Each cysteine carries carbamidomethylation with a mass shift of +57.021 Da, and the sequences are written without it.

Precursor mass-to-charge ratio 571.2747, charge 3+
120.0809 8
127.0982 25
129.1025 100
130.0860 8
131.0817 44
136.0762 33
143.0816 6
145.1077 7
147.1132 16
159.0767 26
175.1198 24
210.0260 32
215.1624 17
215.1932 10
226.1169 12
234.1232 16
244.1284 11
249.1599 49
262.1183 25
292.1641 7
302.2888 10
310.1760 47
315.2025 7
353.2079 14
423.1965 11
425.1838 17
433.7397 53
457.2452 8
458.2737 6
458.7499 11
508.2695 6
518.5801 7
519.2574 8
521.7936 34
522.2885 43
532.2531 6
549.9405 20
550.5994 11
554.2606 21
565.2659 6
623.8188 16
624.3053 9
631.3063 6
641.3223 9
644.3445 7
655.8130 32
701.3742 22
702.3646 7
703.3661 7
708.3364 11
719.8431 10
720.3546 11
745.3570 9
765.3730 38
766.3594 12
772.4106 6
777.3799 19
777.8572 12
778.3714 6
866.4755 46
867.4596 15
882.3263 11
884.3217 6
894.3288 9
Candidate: SADKGSEGSKGWVM[Oxidation]TR
Estimated confidence: fairly confident, 90%
Molecular formula: C70H114N22O26S
Share of listed intensity explained: 23%
Cleavages seen: 7 of 15
From protein: SHSP domain-containing protein (Esi_0255_0014, D7FTP7)
Position in protein: 160-175
Measured neutral mass: 1710.802 Da
What each peak is:
| m/z | ion |
|---|---|
| 131.08 | a2 |
| 159.08 | b2 |
| 175.12 | y1 |
| 423.20 | y3 |
| 458.27 | y4-CH4SO |
| 519.26 | y9²⁺ |
| 549.94 | precursor-CH4SO³⁺ |
| 565.27 | precursor-H2O³⁺ |
| 655.81 | y12²⁺ |
| 701.37 | y6-CH4SO |
| 708.34 | y5 |
| 765.37 | y6 |
| 777.38 | y14²⁺ |

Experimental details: The sample was prepared from Ectocarpus siliculosus. Sample conditions: strain: Ec32; material: histones from isolated nuclei; extract: acid-extracted histones, SDS-PAGE gel band, protease digest. The proteins had been digested by trypsin. Note that the data were acquired on Q Exactive HF-X with HCD fragmentation.